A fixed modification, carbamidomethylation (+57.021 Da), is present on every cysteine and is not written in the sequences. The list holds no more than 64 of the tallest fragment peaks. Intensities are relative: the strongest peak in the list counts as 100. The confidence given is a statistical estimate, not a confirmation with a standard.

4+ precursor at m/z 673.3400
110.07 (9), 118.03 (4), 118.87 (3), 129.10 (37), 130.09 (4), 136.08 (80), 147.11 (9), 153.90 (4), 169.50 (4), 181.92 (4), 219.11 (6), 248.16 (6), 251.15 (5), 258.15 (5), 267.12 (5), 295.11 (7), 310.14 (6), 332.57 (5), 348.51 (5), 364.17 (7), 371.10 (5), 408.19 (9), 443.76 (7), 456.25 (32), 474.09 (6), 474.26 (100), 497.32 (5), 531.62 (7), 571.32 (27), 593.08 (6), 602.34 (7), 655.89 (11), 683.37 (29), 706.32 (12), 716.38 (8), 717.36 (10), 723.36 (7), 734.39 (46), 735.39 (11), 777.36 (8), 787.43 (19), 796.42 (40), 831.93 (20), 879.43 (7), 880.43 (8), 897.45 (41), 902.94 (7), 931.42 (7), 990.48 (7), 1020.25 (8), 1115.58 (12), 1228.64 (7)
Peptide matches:
* KNGGTLYYMAPEHLNDVNAKPTEK (secure, 99%)
Modifications: none
Formula: C118H184N32O38S
Monoisotopic mass: 2689.3170 Da
From protein: Receptor-interacting serine/threonine-protein kinase 1 (RIPK1, Q13546)
Protein positions: 185-208
Annotation:
110.07,immonium H
129.10,y1-H2O
130.09,y1-NH3
136.08,immonium Y
147.11,y1
251.15,internal HL
258.15,y2-H2O
295.11,internal YM
364.17,internal PEH
443.76,y8²⁺
456.25,y4-H2O
474.26,y4
571.32,b6
602.34,y5
683.37,y12²⁺
706.32,internal PEHLND
716.38,b7-H2O
717.36,b7-NH3
734.39,b7
787.43,y7
796.42,y14²⁺
831.93,y15²⁺
879.43,b8-H2O
880.43,b8-NH3
897.45,b8
902.94,b16²⁺
1115.58,y10
1228.64,y11

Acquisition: The specimen is from Homo sapiens. Peptides were generated by digestion with trypsin. The technique used to fragment the peptides was HCD.